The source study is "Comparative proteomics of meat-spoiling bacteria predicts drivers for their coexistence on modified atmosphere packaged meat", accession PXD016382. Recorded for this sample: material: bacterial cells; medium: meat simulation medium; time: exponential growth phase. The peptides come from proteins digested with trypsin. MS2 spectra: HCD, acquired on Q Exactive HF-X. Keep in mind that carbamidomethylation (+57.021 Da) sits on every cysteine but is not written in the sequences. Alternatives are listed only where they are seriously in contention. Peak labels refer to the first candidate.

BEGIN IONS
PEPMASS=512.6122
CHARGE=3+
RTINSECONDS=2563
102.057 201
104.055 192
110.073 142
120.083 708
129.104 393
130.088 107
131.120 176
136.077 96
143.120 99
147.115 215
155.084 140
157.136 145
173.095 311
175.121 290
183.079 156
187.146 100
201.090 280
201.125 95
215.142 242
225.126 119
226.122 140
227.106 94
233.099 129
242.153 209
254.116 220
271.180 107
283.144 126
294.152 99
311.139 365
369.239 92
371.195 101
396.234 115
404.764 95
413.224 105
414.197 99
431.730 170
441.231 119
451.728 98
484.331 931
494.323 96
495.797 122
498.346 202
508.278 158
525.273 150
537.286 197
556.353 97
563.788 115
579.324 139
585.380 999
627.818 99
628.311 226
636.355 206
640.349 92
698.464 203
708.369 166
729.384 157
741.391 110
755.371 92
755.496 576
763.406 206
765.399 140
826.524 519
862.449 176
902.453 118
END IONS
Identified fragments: 102.057 E immonium, 104.055 M immonium, 129.104 y1-H2O, 130.088 y1-NH3, 147.115 y1, 294.152 y2, 579.324 y5, 708.369 y6, 729.384 b7
Best candidate: LKDSVGEVEATLM[+15.9949]K
Chance of being right: 90%
PTMs: oxidation on M13
Chemical formula: C65H114N16O24S
Monoisotopic mass: 1534.7913 Da
Precursor error: +15.3 ppm
Matched intensity: 13%
Bond coverage: 5 of 13
Species: Carnobacterium maltaromaticum
Neutral mass: 1534.815 Da
Residues whose order the peaks leave open: L1-E7, A10-L12
Probably co-isolated: NKDFATPEVNFTR (3+, m/z 513.60): 175.121 y1, 537.286 y4, 636.355 y5, 765.399 y6, 862.449 y7